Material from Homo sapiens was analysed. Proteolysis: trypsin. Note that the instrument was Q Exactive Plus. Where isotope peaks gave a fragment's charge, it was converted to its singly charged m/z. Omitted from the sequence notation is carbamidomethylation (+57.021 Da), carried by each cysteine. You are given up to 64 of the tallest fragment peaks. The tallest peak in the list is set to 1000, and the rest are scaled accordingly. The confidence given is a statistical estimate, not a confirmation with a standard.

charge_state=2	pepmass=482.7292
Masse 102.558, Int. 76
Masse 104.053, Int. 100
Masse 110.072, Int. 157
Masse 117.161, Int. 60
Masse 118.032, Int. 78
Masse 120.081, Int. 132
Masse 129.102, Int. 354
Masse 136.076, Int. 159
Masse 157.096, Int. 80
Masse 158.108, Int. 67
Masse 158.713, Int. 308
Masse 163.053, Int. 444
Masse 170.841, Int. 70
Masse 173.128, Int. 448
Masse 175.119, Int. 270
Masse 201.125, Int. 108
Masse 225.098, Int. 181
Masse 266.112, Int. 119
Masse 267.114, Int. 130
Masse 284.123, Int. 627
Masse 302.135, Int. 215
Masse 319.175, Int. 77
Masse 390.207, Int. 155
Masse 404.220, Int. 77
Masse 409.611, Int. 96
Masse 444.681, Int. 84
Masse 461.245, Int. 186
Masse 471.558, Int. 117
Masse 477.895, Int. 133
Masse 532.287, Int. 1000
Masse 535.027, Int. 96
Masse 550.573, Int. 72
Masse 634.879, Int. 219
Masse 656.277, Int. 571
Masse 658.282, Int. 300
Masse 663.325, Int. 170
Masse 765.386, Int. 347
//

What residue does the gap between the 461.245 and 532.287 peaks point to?
Gap: 71.042 | Match: alanine (A) | Residue mass: 71.037

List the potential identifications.
[Acetyl]-ATSMAAASGR - very strong, 99%

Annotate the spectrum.
ion	m/z
y6	532.287
b3-H2O	284.123
y1	175.119
b3	302.135
y5	461.245
y7	663.325
y4	390.207
immonium M	104.053
y3	319.175

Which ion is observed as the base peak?
m/z 532.287 corresponds to y6, i.e. the last 6 residues (AAASGR), charge 1+.

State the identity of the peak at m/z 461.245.
That's y5 at m/z 461.245, in other words the last 5 residues (AASGR), charge 1+.

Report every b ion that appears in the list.
b3.

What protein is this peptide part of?
CWF19-like protein 2 (CWF19L2, Q2TBE0), residues 2 to 11.